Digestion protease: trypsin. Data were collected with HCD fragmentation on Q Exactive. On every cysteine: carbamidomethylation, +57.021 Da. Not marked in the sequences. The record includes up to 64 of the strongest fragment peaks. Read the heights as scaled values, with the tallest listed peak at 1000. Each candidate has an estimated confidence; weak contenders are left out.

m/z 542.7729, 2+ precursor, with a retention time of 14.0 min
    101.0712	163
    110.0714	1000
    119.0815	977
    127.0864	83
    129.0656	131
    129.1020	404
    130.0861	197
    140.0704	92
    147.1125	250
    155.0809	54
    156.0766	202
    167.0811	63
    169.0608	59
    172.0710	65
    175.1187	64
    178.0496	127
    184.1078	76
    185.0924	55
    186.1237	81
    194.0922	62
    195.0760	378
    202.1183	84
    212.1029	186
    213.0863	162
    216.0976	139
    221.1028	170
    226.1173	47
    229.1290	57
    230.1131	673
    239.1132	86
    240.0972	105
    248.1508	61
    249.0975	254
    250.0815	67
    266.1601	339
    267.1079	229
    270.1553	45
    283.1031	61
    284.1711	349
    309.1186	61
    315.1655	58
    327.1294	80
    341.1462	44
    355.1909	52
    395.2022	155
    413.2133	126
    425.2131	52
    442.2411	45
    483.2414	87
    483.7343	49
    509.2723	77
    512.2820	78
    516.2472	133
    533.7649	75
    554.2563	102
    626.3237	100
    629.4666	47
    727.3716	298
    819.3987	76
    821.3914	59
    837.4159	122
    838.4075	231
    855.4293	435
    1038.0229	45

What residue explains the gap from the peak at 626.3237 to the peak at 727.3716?
Observed 101.0479, residue mass 101.0477, matched to threonine (T).

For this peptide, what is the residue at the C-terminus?
That is lysine (K).

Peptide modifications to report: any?
No, nothing to report.

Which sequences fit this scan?
TQQTNVEHK, probability 0.99

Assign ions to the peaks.
y1 = 147.1125, y2 = 284.1711, y3 = 413.2133, y4 = 512.2820, y5 = 626.3237, y6 = 727.3716, y7 = 855.4293, b2 = 230.1131, y1-H2O = 129.1020, y1-NH3 = 130.0861, y2-H2O = 266.1601, y3-H2O = 395.2022, y7-H2O = 837.4159, y7-NH3 = 838.4075, y8-H2O 2+ = 483.2414, y8-NH3 2+ = 483.7343, b2-H2O = 212.1029, b2-NH3 = 213.0863, b3-NH3 = 341.1462, a2 = 202.1183, prec-H2O 2+ = 533.7649, int. TN = 216.0976, int. EH-CO = 239.1132, int. EH-H2O = 249.0975, int. EH = 267.1079, int. TNV = 315.1655, Imm-Q = 101.0712, Imm-H = 110.0714

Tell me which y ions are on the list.
y1, y2, y3, y4, y5, y6 and y7.

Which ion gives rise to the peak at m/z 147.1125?
m/z 147.1125 is labelled y1, which refers to the last residue (K), charge 1+.

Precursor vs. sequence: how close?
Expected m/z 542.7727; deviation +0.3 ppm.